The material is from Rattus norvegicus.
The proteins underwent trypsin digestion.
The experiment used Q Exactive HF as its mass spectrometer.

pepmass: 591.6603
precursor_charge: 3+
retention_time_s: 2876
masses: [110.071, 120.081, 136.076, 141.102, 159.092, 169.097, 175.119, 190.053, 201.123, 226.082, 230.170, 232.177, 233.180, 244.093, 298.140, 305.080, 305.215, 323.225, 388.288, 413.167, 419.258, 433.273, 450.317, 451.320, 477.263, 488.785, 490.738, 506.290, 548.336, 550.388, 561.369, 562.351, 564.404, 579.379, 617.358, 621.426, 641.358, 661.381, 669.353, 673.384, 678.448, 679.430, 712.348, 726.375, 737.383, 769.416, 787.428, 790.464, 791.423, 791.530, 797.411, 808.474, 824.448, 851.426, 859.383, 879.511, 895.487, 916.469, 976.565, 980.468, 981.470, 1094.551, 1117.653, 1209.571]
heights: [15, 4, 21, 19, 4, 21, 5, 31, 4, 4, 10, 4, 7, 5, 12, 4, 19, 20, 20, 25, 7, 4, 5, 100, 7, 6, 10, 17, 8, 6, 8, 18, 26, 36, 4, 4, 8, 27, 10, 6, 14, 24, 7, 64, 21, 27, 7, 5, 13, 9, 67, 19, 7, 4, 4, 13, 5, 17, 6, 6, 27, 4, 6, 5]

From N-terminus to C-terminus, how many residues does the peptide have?
The peptide is 11 residues long.

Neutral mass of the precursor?
1771.959 Da, which is the difference m/z − 1.00728 multiplied by 3.

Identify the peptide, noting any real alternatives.
(+304.21)-NSYGAPAEDIK(+304.21) (confident, 99%)

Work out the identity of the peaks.
* 451.320 = y1+
* 797.411 = b5+
* 726.375 = b4+
* 769.416 = a5+
* 564.404 = y2+
* 413.167 = internal-PAED
* 679.430 = y3+
* 169.097 = internal-AP
* 136.076 = imm(Y)
* 141.102 = internal-AP-CO
* 305.215 = tag ion
* 808.474 = y4+
* 506.290 = b2+
* 879.511 = y5+
* 298.140 = internal-PAE
* 669.353 = b3+
* 641.358 = a3+
* 419.258 = b1+
* 488.785 = y6++
* 976.565 = y6+
* 790.464 = y4-H2O+
* 1209.571 = b9+
* 1094.551 = b8+